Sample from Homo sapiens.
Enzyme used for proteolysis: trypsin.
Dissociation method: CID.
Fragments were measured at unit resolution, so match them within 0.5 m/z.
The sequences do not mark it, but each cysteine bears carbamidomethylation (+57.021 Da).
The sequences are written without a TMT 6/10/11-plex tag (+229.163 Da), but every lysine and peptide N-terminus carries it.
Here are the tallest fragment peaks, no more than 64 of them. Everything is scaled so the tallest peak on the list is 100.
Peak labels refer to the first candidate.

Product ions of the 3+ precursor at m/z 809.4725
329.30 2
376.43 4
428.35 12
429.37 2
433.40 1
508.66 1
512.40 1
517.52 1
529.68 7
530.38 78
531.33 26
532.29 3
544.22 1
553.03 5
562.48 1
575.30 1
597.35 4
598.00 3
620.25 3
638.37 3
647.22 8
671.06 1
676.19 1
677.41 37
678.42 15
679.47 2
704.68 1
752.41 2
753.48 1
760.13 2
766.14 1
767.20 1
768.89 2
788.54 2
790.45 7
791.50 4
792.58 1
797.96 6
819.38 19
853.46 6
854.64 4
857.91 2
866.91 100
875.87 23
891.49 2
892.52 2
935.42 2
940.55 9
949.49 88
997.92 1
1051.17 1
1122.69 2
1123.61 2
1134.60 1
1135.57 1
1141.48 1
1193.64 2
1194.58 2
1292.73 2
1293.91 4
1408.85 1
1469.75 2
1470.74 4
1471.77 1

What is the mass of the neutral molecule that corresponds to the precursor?
2425.396 Da, where the mass equals 3 times (m/z − 1.00728).

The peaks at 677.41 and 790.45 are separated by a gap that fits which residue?
Subtraction gives 113.04, which matches the residue mass of leucine or isoleucine (L/I) (113.08).

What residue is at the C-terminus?
That is lysine (K).

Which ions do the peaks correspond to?
376.43 y1 +K, 530.38 y3 +PG, 677.41 y4 +F, 790.45 y5 +L, 891.49 y6 +T, 329.30 b1 +V, 428.35 b2 +V, 638.37 b4 +PI, 752.41 b5 +N, 853.46 b6 +T, 1193.64 b10, 597.35 b10++, 647.22 b11++ +V, 819.38 b14++ +DQT, 875.87 b15++ +L, 949.49 b16++ +F, 553.03 b9-H2O++, 866.91 b15-H2O++, 429.37 b2 13C, 531.33 y3 13C, 678.42 y4 13C, 753.48 b5 13C, 791.50 y5 13C, 854.64 b6 13C, 1194.58 b10 13C

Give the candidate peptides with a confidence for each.
VVPINTPTAAVDQTLFPGK (0.99)

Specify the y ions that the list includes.
y1, y3, y4, y5 and y6.